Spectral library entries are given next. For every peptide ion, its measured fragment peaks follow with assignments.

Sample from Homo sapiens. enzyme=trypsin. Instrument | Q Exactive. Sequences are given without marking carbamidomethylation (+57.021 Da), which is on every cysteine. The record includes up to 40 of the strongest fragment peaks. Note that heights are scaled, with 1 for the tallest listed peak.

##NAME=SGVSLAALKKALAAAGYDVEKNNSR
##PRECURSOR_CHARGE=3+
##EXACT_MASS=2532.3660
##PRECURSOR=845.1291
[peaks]
129.102 (rel. int. 0.371)
244.128 (rel. int. 0.432) = b3
313.151 (rel. int. 0.352) = b4-H2O
331.161 (rel. int. 0.348) = b4
423.726 (rel. int. 0.245) = y7++
426.234 (rel. int. 0.324) = b5-H2O
444.248 (rel. int. 0.252) = b5
490.237 (rel. int. 0.303) = y4
515.280 (rel. int. 0.252) = b6
568.309 (rel. int. 0.214) = b7-H2O
586.322 (rel. int. 0.219) = b7
591.279 (rel. int. 0.300) = y10++
618.333 (rel. int. 0.521) = y5
626.803 (rel. int. 0.229) = y11++
662.314 (rel. int. 0.216) = y12++
696.476 (rel. int. 0.259)
697.836 (rel. int. 0.218) = y13++
747.372 (rel. int. 0.571) = y6
764.090 (rel. int. 0.458) = y22+++
767.508 (rel. int. 0.277)
790.395 (rel. int. 0.242)
797.444 (rel. int. 0.244)
838.552 (rel. int. 0.232)
839.118 (rel. int. 0.251) = parent-H2O+++
839.442 (rel. int. 0.428) = parent-NH3+++
839.791 (rel. int. 0.366)
853.943 (rel. int. 0.470) = y16++
917.993 (rel. int. 0.593) = y17++
961.468 (rel. int. 0.649) = y8
974.533 (rel. int. 0.324) = y18++
1010.054 (rel. int. 0.540) = y19++
1010.551 (rel. int. 0.766) = y19++ 13C
1045.571 (rel. int. 0.845) = y20++
1102.618 (rel. int. 0.327)
1124.517 (rel. int. 0.305) = y9
1145.631 (rel. int. 0.410) = y22++
1181.553 (rel. int. 1.000) = y10
1252.590 (rel. int. 0.454) = y11
1323.620 (rel. int. 0.389) = y12
1394.663 (rel. int. 0.293) = y13
Assignment confidence: 99%